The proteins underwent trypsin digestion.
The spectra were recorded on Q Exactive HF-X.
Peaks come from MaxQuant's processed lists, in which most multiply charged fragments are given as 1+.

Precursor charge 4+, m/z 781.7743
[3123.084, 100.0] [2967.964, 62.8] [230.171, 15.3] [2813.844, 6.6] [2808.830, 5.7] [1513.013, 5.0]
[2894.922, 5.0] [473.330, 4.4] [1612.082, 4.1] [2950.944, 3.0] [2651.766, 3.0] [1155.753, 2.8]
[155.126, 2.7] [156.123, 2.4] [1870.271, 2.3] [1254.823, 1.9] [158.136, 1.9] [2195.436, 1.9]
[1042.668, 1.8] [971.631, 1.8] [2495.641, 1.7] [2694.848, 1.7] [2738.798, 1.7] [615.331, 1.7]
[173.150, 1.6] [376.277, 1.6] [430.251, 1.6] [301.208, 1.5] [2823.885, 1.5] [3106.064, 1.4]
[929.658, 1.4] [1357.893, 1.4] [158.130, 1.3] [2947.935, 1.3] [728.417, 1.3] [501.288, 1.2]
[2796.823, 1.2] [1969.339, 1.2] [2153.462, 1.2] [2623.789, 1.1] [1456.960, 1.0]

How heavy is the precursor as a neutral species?
Subtract 1.00728 from the m/z and multiply the result by 4: 3123.068 Da.

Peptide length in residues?
Its length is 16 residues.

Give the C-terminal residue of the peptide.
Lysine (K).

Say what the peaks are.
y1 +K[TMT6plex] = 376.277, y2 +P = 473.330, y4 +VK[TMT6plex] = 929.658, y7 +PK[TMT6plex]E = 1513.013, y8 +K[TMT6plex] = 1870.271, y9 +V = 1969.339, y11 +AL = 2153.462, y13 +IK[TMT6plex] = 2623.789, y14 +A = 2694.848, y15 +E = 2823.885, b1 +[TMT6plex]-A = 301.208, b2 +E = 430.251, b3 +A = 501.288, b5 +IK[TMT6plex] = 971.631, b6 +A = 1042.668, b7 +L = 1155.753, b8 +V = 1254.823, b9 +K[TMT6plex] = 1612.082, b12 +PK[TMT6plex]E = 2195.436, b14 +VK[TMT6plex] = 2651.766, tag ion = 230.171

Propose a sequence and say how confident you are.
[TMT6plex]-AEAIK[TMT6plex]ALVK[TMT6plex]PK[TMT6plex]EVK[TMT6plex]PK[TMT6plex]
Confidence in the match: 99%
Not ruled out: none

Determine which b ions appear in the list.
b1, b2, b3, b5, b6, b7, b8, b9, b12 and b14.

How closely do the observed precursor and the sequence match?
From the calculated m/z, 781.7748, an error of -0.6 ppm follows.

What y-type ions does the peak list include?
y1, y2, y4, y7, y8, y9, y11, y13, y14 and y15.